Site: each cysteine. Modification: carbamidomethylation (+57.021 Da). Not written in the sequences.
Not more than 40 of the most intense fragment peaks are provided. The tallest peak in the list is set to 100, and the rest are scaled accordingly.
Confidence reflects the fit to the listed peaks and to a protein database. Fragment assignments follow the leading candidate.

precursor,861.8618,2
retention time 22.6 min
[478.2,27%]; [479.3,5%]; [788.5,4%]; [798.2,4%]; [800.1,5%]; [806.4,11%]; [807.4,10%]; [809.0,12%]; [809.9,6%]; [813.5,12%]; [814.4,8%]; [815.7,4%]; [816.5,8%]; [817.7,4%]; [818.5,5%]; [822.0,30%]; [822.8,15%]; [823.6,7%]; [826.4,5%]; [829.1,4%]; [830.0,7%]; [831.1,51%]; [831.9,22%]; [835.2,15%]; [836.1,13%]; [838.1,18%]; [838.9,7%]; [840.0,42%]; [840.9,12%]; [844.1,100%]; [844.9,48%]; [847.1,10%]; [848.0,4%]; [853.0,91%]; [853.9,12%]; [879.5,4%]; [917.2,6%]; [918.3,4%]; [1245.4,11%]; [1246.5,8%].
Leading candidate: no reliable match

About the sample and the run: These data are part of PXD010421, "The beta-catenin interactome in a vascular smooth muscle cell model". The sample was obtained from Rattus norvegicus. The sample: strain: A10 (ATCC CRL-1476); material: aortic vascular smooth muscle cells; medium: high glucose DMEM with 10% fetal bovine serum; treatment: anti-beta-catenin antibody pull-down; extract: immunoprecipitate eluate. The peptides result from digestion with trypsin. Instrument: LTQ Orbitrap Elite; fragmentation: CID. The fragment scans are low resolution (about ±0.5 m/z).